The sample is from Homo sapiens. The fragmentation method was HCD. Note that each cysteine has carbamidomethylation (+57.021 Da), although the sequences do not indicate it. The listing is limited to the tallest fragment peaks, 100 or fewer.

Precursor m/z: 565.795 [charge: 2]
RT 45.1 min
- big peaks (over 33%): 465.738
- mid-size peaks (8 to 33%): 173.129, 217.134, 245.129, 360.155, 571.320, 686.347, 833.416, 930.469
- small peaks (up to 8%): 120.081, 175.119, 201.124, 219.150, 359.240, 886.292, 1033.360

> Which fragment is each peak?
Imm-F 120.081; a2 173.129; y1 175.119; b2 201.124; int(PF-CO) 217.134; int(PF) 245.129; y3 359.240; int(PFD) 360.155; y8(2+) 465.738; y5 571.320; y6 686.347; y7 833.416; y8 930.469

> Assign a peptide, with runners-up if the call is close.
SLPFDPDAIR
Probability correct: 0.99
Could also be: none in contention

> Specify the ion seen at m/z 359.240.
m/z 359.240 is y3: the last 3 residues (AIR), charge 1+.

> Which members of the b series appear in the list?
b2.

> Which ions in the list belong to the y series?
y1, y3, y5, y6, y7 and y8.

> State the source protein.
BMP/retinoic acid-inducible neural-specific protein 2 (BRINP2, Q9C0B6), residues 689 to 698.